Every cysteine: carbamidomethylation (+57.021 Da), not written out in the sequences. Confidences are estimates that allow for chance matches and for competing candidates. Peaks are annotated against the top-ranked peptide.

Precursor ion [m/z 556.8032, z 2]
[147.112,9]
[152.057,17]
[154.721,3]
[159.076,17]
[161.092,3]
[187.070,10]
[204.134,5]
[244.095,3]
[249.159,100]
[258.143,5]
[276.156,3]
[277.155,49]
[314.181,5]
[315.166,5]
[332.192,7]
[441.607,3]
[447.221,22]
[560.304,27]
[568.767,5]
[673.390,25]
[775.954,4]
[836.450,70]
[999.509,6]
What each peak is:
m/z 147.112: y1
m/z 204.134: y2
m/z 332.192: y3
m/z 447.221: y4
m/z 560.304: y5
m/z 673.390: y6
m/z 836.450: y7
m/z 999.509: y8
m/z 277.155: b2
m/z 314.181: y3-H2O
m/z 315.166: y3-NH3
m/z 249.159: a2
m/z 244.095: int DQ
Leading candidate: IYYILDQGK (prob. 99%)
Modifications: none
Elemental formula: C53H81N11O15
Precursor mass error: +0.4 ppm
Share of listed intensity explained: 83%
Bonds covered: 8 of 8
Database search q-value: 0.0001
Neutral mass: 1111.592 Da

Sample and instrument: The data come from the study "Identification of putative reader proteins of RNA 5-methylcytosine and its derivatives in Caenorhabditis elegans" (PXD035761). The specimen is from Caenorhabditis elegans. Experimental condition: material: whole worm lysate, RNA bait pulldown; time: gravid adult; medium: NGM plates with E. coli HB101. For digestion, trypsin was used. Mass spectrometer: Q Exactive. Note that fragments of known charge are reported as if singly charged.